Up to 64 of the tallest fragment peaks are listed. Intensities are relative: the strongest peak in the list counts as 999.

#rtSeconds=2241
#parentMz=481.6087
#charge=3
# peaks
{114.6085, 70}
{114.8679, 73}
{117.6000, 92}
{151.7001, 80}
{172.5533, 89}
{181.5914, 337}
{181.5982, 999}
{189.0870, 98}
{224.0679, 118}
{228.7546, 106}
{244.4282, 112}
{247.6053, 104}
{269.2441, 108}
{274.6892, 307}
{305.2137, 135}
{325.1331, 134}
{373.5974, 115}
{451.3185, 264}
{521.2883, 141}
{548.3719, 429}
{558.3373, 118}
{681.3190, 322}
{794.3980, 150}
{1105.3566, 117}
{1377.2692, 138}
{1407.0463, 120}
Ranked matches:
#1 (tmtpro)-ESC(cam)LTPK(tmtpro), almost certain
Mods: a TMTpro tag on the N-terminus, carbamidomethylation on C3 and a TMTpro tag on K7; Monoisotopic mass: 1441.8096 Da; Precursor error: -3.7 ppm; Share of listed intensity explained: 36%
Fragment annotation: 451.3185 is y(1) | 548.3719 is y(2) | 274.6892 is y(2)^2 | 521.2883 is b(2) | 681.3190 is b(3) | 794.3980 is b(4) | 305.2137 is tag ion

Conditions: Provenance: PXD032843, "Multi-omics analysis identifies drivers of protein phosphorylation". The sample was taken from Mus musculus. Conditions of this sample: strain: Collaborative Cross strains (mixed in multiplex); material: heart; treatment: fasted 6 hours; extract: Fe-NTA phosphopeptide enrichment; multiplexed samples: male and female mice of 58 Collaborative Cross strains plus pooled reference. Proteins were proteolysed with trypsin. Which fragmentation method? HCD.